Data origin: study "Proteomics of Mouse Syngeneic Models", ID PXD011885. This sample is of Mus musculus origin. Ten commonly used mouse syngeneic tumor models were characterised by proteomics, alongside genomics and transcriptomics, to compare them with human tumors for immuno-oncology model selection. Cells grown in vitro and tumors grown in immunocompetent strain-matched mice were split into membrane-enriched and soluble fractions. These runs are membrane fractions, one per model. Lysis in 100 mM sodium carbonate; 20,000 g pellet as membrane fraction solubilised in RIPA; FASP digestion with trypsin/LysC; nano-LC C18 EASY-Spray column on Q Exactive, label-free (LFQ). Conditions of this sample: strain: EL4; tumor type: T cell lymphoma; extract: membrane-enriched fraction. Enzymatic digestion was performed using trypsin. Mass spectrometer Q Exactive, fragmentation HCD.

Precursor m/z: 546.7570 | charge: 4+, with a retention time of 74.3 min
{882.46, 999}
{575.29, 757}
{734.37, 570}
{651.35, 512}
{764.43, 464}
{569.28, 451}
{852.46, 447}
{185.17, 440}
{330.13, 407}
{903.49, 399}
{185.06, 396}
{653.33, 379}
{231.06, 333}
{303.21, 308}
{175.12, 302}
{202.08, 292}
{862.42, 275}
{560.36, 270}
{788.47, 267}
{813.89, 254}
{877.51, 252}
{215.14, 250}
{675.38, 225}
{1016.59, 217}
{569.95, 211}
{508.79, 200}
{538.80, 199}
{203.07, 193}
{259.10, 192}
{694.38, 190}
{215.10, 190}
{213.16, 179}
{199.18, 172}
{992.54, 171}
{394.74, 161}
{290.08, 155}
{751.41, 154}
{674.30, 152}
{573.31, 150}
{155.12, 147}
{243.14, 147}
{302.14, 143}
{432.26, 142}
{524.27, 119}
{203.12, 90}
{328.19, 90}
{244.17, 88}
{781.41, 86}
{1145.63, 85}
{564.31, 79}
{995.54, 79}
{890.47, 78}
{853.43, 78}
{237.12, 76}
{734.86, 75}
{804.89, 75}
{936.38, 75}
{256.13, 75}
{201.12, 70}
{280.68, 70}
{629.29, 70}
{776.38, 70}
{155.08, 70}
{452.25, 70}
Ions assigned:
175.12: y1
303.21: y2
432.26: y3
560.36: y4
280.68: y4++
675.38: y5
788.47: y6
394.74: y6++
903.49: y7
452.25: y7++
1016.59: y8
508.79: y8++
1145.63: y9
573.31: y9++
653.33: y10++
734.86: y11++
813.89: y13++
862.42: y14++
575.29: y14+++
231.06: b2
330.13: b3
564.31: y9-H2O++
776.38: y12-H2O++
804.89: y13-H2O++
853.43: y14-H2O++
203.07: a2
302.14: a3
155.08: internal PG
215.14: internal EI-CO
243.14: internal EI
256.13: internal PGT
290.08: internal C[Carbamidomethyl]E
Leading candidate: DDVMPGTYC[Carbamidomethyl]EIDLDKEKR, probability 99%
Mods: carbamidomethylation on C9; Calculated monoisotopic mass: 2182.9875 Da; Precursor mass error: +5.2 ppm; Intensity explained: 46%; Backbone bonds with an ion: 15 of 17; Taxon: Mus musculus; Stretches of unproven order: G6-T7
Likely also present: VDILYNNIK (2+), giving b2 215.10, b3 328.19, y5 651.35, y6 764.43, y8 992.54